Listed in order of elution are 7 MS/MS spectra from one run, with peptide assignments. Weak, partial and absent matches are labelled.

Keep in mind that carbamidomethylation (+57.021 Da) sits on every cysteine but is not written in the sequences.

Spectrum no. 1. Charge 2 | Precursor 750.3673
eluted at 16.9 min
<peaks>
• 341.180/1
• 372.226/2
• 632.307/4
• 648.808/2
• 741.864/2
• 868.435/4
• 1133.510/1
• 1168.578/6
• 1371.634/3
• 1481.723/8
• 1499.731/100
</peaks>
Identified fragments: 868.435 y8; 1371.634 y12; 341.180 b3; 632.307 b5; 648.808 b11++; 741.864 p-NH3++; 1499.731 p
Candidates:
- KPDYQPGMELHGK - probable
Formula: C66H102N18O20S
Theoretical neutral mass: 1498.7238 Da
Bonds covered: 4 of 12
Neutral mass: 1498.720 Da

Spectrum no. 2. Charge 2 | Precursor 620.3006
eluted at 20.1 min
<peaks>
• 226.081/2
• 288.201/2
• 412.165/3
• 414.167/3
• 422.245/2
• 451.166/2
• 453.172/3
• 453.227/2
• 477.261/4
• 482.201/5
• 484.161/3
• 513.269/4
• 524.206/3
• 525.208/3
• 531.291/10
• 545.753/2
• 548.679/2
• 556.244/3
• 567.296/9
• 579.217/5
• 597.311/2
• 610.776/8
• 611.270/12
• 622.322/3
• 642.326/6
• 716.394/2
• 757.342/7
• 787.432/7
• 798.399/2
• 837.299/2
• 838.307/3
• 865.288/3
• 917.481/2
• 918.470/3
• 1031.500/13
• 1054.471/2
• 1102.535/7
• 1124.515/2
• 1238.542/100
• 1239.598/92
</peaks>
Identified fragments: 288.201 y2; 716.394 y6; 787.432 y7; 1031.500 y9; 1102.535 y10; 453.172 b4; 524.206 b5; 1239.598 p
Candidates:
- HADEAGLEEIR - probable
Formula: C51H82N16O20
Theoretical neutral mass: 1238.5891 Da
Bonds covered: 5 of 10
Neutral mass: 1238.587 Da

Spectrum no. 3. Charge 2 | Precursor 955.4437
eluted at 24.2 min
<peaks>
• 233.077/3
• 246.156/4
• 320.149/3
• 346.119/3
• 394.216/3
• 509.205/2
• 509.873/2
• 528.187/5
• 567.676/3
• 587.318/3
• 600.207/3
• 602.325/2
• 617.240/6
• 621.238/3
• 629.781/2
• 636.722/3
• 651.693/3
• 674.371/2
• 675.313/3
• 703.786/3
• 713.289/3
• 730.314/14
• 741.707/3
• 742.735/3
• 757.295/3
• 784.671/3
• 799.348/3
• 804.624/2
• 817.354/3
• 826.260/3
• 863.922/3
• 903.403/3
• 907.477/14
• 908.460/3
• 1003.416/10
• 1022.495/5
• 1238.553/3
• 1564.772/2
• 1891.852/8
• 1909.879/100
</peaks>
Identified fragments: 246.156 y2; 602.325 y5; 907.477 y8; 1022.495 y9; 1564.772 y15; 346.119 b3; 617.240 b6; 730.314 b7; 817.354 b8; 1003.416 b10; 528.187 b5-H2O; 600.207 b6-NH3; 713.289 b7-NH3; 799.348 b8-H2O; 1909.879 p
Candidates:
- NACAEALSADPHAENLAR - probable
Formula: C77H124N26O29S
Theoretical neutral mass: 1908.8748 Da
Bonds covered: 8 of 17
Neutral mass: 1908.873 Da

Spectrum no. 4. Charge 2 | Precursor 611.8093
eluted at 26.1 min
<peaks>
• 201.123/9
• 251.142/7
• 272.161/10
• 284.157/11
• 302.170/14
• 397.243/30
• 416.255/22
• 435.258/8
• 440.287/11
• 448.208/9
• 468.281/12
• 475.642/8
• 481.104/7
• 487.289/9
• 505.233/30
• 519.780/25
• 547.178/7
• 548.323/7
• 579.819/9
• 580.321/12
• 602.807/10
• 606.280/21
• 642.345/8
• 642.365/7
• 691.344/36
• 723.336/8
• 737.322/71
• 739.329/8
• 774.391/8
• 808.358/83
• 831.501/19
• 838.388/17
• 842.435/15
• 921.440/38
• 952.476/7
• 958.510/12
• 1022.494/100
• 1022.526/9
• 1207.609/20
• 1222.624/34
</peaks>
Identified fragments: 448.208 y4; 505.233 y5; 606.280 y6; 737.322 y7; 808.358 y8; 921.440 y9; 1022.494 y10; 201.123 b2; 302.170 b3; 284.157 b3-H2O; 397.243 b4-H2O; 468.281 b5-H2O
Candidates:
- TVTLAMTGGTDR - confident
Formula: C49H87N15O19S
Theoretical neutral mass: 1221.6023 Da
Bonds covered: 7 of 11
Neutral mass: 1221.604 Da

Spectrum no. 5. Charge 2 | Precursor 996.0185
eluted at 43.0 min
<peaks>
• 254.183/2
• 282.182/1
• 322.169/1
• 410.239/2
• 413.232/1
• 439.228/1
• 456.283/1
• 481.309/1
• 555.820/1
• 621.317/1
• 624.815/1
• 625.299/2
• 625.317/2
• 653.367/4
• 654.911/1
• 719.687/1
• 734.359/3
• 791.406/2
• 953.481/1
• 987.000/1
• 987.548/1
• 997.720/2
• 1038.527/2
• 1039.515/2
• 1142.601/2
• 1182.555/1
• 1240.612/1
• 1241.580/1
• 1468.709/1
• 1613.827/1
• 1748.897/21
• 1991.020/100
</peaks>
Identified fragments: 439.228 y3; 625.317 y4; 1038.527 y8; 1240.612 y10; 734.359 y13++; 1748.897 y16; 953.481 b10; 987.000 p-H2O++; 1991.020 p
Candidates:
- EIPAIGAVSDGDKIWTYR - probable
Formula: C90H139N23O28
Theoretical neutral mass: 1990.0160 Da
Bonds covered: 6 of 17
Neutral mass: 1990.022 Da

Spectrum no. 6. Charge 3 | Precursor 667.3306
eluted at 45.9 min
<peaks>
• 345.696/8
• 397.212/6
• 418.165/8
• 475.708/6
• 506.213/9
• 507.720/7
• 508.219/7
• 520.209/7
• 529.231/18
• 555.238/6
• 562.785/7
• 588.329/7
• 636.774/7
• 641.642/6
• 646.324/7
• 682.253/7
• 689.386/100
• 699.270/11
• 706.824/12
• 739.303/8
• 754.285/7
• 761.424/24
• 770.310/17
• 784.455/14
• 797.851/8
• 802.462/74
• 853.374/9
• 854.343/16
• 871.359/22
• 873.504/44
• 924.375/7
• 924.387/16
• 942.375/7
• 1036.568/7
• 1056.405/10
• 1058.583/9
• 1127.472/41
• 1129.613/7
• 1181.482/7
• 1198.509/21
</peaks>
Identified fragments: 588.329 y6; 689.386 y7; 802.462 y8; 873.504 y9; 1058.583 y11; 1129.613 y12; 699.270 b6; 770.310 b7; 871.359 b8; 1127.472 b11; 1198.509 b12; 784.455 y8-H2O; 682.253 b6-NH3; 854.343 b8-NH3; 924.387 b9-H2O; 1181.482 b12-NH3
Candidates:
- NPGWDEATANAALTEALGAK - probable
Formula: C86H134N24O31
Theoretical neutral mass: 1998.9647 Da
Bonds covered: 8 of 19
Neutral mass: 1998.970 Da

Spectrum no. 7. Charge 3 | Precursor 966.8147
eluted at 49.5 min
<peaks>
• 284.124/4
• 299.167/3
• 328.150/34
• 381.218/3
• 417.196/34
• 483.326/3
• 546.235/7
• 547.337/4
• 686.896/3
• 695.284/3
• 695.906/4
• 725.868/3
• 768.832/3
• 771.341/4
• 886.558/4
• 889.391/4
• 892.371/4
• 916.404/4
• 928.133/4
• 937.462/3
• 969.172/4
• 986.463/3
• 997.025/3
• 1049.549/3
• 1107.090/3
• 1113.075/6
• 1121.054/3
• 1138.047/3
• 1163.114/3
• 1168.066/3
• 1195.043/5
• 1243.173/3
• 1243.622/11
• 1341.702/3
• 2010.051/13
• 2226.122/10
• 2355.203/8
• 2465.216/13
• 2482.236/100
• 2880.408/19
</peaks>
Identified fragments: 417.196 y4; 546.235 y5; 889.391 y8; 2010.051 b20; 1113.075 b22++; 2482.236 b24; 381.218 b4-NH3; 997.025 b20-NH3++; 2465.216 b24-NH3; 328.150 int(PET)
Candidates:
- QVIGLPSTAILTGGGSFHCISQQEPETA - possible
Neutral mass: 2897.422 Da

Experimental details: The specimen is from Caulobacter vibrioides NA1000. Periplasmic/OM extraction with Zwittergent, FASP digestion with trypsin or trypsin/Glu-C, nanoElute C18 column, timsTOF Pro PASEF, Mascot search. Experimental condition: strain: NA1000; medium: PYE. The peptides come from proteins digested with trypsin. Instrument | timsTOF Pro.